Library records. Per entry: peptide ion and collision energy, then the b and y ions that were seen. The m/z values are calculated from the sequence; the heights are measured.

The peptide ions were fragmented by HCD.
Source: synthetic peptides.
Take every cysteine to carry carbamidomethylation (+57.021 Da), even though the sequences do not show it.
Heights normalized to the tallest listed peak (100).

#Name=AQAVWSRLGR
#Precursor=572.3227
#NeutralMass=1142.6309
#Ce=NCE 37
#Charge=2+
m/z	Intensität	Zuordnung
175.119	35	y1
200.103	100	b2
232.140	6	y2
271.140	88	b3
294.682	2	y5^2
345.224	11	y3
370.208	9	b4
387.722	8	y6^2
437.256	11	y7^2
472.775	18	y8^2
501.326	2	y4
536.804	19	y9^2
556.288	3	b5
588.358	12	y5
774.437	17	y6
799.421	7	b7
873.505	8	y7
912.505	1	b8
944.542	12	y8
969.526	9	b9
$$$$

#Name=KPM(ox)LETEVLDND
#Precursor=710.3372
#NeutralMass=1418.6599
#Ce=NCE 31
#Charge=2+
m/z	Intensität	Zuordnung
134.045	3	y1
226.155	7	b2
248.088	33	y2
363.115	14	y3
373.190	2	b3
423.207	8	b7^2
472.742	4	b8^2
476.199	8	y4
486.274	5	b4
615.317	11	b5
716.365	10	b6
845.407	79	b7
944.476	100	b8
1057.560	20	b9
1172.587	19	b10
$$$$

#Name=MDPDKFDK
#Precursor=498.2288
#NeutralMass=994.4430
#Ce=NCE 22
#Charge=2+
m/z	Intensität	Zuordnung
147.113	5	y1
247.075	50	b2
262.140	1	y2
375.195	100	y6^2
409.208	2	y3
432.709	12	y7^2
459.154	1	b4
537.303	5	y4
652.330	3	y5
749.383	86	y6
849.345	6	b7
864.410	15	y7
$$$$

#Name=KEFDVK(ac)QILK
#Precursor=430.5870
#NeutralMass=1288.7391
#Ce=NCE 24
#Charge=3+
m/z	Intensität	Zuordnung
147.113	53	y1
251.173	2	y4^2
258.145	6	b2
260.197	37	y2
260.624	1	b4^2
336.226	21	y5^2
373.281	24	y3
385.760	26	y6^2
395.211	12	b6^2
405.213	9	b3
459.240	8	b7^2
501.340	77	y4
515.782	2	b8^2
520.240	100	b4
619.309	39	b5
671.445	75	y5
770.513	2	y6
789.414	14	b6
917.473	21	b7
1030.557	14	b8
$$$$

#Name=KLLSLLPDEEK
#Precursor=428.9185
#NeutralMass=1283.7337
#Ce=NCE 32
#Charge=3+
m/z	Intensität	Zuordnung
147.113	10	y1
242.186	4	b2
276.155	17	y2
309.142	41	y5^2
355.270	10	b3
405.198	13	y3
442.302	15	b4
520.225	28	y4
555.386	71	b5
617.278	100	y5
668.471	4	b6
730.362	2	y6
$$$$